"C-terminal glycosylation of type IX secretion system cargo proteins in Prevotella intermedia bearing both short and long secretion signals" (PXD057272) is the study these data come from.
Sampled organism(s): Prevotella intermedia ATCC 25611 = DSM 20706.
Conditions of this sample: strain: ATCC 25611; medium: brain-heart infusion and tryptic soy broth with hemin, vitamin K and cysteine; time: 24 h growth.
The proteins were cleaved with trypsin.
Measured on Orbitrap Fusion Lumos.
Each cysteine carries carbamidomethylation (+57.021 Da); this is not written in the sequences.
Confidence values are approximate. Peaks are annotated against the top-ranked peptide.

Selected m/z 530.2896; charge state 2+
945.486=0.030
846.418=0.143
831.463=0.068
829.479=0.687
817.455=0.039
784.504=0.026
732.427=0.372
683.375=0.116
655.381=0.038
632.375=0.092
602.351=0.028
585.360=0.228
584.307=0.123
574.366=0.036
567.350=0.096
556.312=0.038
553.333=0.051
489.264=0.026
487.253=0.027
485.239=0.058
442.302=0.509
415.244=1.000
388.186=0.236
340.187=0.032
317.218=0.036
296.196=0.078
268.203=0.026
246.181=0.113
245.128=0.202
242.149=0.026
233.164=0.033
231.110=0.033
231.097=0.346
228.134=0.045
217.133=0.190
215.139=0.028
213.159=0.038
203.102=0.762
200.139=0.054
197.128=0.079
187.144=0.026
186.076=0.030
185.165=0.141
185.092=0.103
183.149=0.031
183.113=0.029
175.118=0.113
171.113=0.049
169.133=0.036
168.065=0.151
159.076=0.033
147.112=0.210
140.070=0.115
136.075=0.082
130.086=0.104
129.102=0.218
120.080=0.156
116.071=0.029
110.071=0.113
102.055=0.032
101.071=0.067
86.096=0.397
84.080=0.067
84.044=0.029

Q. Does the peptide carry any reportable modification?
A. Yes, the peptide has methylation on E5.

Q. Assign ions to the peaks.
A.
* 84.044 = imm E-H2O
* 84.080 = imm K-NH3
* 102.055 = imm E
* 120.080 = imm F
* 129.102 = y1-H2O
* 130.086 = y1-NH3
* 147.112 = y1
* 169.133 = int PV-CO
* 197.128 = int PV
* 203.102 = a2
* 217.133 = int PF-CO
* 231.097 = b2
* 245.128 = int PF
* 246.181 = y2
* 296.196 = int PVV
* 340.187 = int E[Methyl]PV
* 388.186 = int PFE[Methyl]
* 415.244 = y7 2+
* 442.302 = y4
* 485.239 = int PFE[Methyl]P
* 487.253 = int FE[Methyl]PV
* 567.350 = y5-H2O
* 584.307 = int PFE[Methyl]PV
* 585.360 = y5
* 683.375 = int PFE[Methyl]PVV
* 732.427 = y6
* 829.479 = y7

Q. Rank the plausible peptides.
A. TEPFE[Methyl]PVVK 90%

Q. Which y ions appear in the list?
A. y1, y2, y4, y5, y6 and y7.

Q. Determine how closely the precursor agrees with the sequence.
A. The calculated m/z equals 530.2897; accordingly, the error equals -0.2 ppm.

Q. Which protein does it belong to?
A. M20/M25/M40 family peptidase (PIOMA14_I_1925, A0A0T7AN73), residues 100 to 108; it is shared, with other genes numbering 6.